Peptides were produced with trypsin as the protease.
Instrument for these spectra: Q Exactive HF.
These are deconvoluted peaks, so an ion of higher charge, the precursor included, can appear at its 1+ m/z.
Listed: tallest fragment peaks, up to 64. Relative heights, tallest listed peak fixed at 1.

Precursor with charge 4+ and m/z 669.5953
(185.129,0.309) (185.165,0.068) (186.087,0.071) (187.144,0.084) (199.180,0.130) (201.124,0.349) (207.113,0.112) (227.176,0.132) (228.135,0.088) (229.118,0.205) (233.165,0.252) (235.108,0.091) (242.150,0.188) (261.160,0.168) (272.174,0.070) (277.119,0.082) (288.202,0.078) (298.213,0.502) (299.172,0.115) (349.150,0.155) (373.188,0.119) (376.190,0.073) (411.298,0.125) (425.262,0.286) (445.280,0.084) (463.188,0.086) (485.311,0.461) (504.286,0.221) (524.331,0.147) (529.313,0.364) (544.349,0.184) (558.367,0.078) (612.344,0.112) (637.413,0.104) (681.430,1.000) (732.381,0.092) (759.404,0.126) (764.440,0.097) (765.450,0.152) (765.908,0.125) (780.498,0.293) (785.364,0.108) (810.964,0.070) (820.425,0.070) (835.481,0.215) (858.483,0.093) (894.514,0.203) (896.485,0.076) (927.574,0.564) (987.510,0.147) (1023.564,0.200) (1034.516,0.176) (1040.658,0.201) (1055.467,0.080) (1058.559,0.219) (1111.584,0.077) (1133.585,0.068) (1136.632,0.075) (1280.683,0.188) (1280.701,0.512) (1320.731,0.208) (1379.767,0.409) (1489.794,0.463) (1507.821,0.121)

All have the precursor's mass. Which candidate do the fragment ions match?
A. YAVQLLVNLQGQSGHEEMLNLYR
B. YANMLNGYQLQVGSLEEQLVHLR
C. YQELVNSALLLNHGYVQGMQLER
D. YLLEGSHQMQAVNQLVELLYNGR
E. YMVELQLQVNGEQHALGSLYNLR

B, peptide YANMLNGYQLQVGSLEEQLVHLR. Matching b and y ions: 1 for A, 15 for B, 0 for C, 0 for D and 1 for E.

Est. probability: 0.99
Peaks accounted for: 207.11 = a2+; 235.11 = b2+; 288.20 = y2+; 349.15 = b3+; 425.26 = y3+; 524.33 = y4+; 612.34 = y10++; 637.41 = y5+; 810.96 = y14++; 894.51 = y7+; 1023.56 = y8+; 1055.47 = b9+; 1136.63 = y9+; 1280.70 = y11+; 1379.77 = y12+; 1489.79 = y13-H2O+; 1507.82 = y13+